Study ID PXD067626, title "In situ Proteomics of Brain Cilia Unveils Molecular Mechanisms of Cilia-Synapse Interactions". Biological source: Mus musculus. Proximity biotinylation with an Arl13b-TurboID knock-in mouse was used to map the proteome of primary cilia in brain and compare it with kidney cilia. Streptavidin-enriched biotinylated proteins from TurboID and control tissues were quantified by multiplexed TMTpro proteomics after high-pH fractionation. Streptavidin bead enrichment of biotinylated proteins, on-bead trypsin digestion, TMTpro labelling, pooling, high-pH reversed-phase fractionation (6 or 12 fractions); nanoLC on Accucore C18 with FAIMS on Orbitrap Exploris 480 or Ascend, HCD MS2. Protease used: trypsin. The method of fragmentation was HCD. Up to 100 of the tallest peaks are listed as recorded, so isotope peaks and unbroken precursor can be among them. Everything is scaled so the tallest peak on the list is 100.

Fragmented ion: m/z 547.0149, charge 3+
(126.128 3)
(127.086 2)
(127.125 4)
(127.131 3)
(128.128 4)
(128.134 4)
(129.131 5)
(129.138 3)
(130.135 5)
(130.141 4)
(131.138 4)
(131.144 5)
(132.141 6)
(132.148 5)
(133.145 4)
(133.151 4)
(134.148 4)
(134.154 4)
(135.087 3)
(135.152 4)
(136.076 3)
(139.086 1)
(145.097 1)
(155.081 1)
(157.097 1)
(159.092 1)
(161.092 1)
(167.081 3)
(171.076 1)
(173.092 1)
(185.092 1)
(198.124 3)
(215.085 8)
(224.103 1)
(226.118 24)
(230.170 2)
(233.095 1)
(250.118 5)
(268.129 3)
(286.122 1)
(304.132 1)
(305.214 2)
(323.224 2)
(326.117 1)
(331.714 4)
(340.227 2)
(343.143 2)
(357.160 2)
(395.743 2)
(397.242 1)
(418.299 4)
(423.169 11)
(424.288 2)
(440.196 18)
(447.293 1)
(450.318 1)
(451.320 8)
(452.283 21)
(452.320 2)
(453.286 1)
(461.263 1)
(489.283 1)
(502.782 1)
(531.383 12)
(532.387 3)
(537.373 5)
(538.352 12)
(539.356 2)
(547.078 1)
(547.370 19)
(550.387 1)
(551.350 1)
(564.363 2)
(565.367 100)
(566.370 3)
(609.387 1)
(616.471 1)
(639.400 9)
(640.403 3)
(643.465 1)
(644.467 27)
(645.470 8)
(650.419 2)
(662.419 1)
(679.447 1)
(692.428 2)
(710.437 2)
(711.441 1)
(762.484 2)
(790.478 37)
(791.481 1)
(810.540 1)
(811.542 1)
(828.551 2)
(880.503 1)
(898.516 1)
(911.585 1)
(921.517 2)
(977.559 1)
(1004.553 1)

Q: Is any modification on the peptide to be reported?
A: Yes, record a TMTpro tag on the N-terminus and a TMTpro tag on K10.

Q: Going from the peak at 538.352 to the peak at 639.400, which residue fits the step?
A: The match is threonine (T): gap 101.048, residue mass 101.048.

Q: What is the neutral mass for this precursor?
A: 1638.023 Da, calculated as (m/z − 1.00728) × 3.

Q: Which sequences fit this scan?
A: (tmtpro)-LLLPSTATSK(tmtpro)
Confidence: confident

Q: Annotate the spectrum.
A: y1+ 451.320, y2+ 538.352, y3+ 639.400, y4+ 710.437, y6+ 898.516, b1+ 418.299, b2+ 531.383, b3+ 644.467, b5+ 828.551, y4-H2O+ 692.428, y5-H2O++ 397.242, y6-H2O+ 880.503, y7-H2O+ 977.559, y7-H2O++ 489.283, b5-H2O+ 810.540, b6-H2O+ 911.585, a3+ 616.471, intact tag 305.214, reporter 126.128, reporter 127.125, reporter 127.131, reporter 128.128, reporter 128.134, reporter 129.131, reporter 129.138, reporter 130.135, reporter 130.141, reporter 131.138, reporter 131.144, reporter 132.141, reporter 132.148, reporter 133.145, reporter 133.151, reporter 134.148, reporter 134.154, reporter 135.152, y1+ isotope 452.320, b2+ isotope 532.387, y2+ isotope 539.356, y3+ isotope 640.403, b3+ isotope 645.470, y4+ isotope 711.441, b5-H2O+ isotope 811.542

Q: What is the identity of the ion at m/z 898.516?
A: m/z 898.516 = y6+; the last 6 residues (STATSK), charge 1+.

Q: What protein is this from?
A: Receptor-type tyrosine-protein phosphatase zeta (Ptprz1, B9EKR1), residues 1400 to 1409.

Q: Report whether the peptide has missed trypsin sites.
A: No site was missed.